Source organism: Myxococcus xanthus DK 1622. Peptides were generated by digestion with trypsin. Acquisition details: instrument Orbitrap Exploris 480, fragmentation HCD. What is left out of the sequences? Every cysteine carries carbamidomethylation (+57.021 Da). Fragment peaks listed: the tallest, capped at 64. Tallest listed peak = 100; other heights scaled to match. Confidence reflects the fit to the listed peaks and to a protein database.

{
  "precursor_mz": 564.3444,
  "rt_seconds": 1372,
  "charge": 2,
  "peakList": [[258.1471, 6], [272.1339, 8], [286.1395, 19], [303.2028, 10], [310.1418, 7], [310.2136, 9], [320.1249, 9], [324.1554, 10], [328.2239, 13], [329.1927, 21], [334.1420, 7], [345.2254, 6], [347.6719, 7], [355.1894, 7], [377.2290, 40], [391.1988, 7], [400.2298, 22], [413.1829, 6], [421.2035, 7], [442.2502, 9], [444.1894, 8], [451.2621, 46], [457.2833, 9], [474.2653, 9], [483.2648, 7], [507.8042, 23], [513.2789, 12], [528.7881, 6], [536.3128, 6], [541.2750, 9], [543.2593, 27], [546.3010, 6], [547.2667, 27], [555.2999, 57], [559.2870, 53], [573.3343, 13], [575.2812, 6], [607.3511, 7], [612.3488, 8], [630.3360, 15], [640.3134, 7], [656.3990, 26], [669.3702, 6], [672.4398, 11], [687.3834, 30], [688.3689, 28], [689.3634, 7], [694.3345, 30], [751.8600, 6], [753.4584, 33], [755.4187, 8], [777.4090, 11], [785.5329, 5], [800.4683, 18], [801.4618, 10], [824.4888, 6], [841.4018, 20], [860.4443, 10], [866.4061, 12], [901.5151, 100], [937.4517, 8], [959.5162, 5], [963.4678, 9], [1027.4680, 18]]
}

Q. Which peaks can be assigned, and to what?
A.
559.29	y4
687.38	y5
800.47	y6
901.52	y7
451.26	y7++
507.80	y8++
328.22	b3
258.15	y2-H2O
541.28	y4-H2O
669.37	y5-H2O
310.21	b3-H2O
413.18	int(PWE)

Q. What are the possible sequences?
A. LITIKPWEK (99%)
Likely interfering peptide: VPAQM(+15.99)PPEAPPELVAK (3+), giving b5 543.26, b6 640.31, y6 656.40, y8 824.49, b8 866.41, b9 937.45